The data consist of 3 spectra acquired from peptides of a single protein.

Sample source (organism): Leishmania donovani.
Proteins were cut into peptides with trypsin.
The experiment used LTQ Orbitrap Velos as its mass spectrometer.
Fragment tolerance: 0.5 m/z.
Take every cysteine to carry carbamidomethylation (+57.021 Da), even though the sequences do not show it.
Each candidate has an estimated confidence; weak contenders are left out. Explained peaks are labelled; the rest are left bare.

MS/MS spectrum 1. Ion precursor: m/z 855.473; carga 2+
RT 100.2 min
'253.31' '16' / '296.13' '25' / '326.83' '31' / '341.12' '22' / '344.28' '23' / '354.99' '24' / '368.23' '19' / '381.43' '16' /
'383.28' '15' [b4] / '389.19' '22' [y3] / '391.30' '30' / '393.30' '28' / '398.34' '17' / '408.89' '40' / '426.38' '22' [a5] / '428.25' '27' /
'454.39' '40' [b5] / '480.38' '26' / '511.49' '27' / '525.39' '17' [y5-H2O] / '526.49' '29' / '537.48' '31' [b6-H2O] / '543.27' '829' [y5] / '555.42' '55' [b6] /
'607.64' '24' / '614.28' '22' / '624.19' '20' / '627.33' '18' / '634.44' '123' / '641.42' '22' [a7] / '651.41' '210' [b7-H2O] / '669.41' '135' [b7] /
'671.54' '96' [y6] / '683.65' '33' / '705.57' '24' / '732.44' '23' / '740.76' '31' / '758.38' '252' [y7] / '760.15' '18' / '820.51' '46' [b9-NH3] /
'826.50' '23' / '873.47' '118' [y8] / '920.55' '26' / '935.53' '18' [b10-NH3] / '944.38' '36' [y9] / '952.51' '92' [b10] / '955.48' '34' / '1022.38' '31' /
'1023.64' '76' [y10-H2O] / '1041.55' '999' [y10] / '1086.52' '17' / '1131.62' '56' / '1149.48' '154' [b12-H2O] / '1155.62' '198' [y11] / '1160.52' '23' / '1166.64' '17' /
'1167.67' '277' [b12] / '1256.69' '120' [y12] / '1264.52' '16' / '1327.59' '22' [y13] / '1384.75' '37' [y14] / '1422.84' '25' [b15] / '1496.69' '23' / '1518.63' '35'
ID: VLLGATNPADSQPGTIR
Posterior probability: 99%
Could also be: -

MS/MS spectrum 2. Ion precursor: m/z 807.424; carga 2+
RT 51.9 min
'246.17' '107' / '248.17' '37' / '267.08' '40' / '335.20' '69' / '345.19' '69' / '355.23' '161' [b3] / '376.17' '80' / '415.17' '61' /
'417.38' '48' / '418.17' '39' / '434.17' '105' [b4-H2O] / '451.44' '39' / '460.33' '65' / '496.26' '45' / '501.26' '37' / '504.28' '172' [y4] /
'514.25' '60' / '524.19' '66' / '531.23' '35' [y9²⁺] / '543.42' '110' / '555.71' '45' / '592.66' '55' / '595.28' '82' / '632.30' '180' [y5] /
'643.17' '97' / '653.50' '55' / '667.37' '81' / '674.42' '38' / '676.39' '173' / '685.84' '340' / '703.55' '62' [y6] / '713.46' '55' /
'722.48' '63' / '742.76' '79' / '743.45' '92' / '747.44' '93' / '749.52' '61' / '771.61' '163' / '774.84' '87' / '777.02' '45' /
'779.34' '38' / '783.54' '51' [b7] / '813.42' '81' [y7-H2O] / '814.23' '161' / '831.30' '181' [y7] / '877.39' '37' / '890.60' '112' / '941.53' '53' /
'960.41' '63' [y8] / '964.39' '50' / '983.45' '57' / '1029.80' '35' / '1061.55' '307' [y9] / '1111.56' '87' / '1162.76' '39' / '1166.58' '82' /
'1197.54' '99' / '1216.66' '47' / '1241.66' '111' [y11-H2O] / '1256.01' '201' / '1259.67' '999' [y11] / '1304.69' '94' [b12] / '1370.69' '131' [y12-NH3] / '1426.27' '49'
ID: ILQPTTEQAQGHYK
Posterior probability: 99%
Could also be: -

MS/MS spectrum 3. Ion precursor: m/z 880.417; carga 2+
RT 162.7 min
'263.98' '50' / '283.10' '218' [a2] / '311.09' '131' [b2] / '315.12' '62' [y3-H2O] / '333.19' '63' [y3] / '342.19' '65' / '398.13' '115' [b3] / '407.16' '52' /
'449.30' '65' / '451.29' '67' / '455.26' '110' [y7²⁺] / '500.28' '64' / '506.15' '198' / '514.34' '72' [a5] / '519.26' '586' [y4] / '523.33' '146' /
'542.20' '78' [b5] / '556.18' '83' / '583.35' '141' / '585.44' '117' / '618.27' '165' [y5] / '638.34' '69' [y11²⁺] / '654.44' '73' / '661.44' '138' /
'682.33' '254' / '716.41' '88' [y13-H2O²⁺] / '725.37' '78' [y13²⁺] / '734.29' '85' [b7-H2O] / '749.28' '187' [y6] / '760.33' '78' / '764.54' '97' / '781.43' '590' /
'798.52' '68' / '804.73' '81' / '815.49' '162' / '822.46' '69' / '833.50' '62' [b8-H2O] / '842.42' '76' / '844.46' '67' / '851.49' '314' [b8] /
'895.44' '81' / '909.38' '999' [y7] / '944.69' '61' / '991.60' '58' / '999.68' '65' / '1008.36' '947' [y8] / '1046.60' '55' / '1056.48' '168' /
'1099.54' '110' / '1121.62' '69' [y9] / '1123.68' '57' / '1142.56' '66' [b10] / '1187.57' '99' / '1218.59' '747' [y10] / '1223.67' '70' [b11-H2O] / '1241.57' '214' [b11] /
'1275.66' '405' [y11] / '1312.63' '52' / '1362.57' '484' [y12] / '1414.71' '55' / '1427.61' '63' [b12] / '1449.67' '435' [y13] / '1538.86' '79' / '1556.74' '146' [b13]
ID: YFSSGPIVCMVWEGK
Posterior probability: 99%
Could also be: -

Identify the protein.
Nucleoside diphosphate kinase (CGC20_34850, A0A3S7X5X3).

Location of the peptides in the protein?
ILQPTTEQAQGHYK (39-52), YFSSGPIVCMVWEGK (66-80), VLLGATNPADSQPGTIR (88-104).

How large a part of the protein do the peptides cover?
The protein has 151 residues and they cover 46 of them (30%).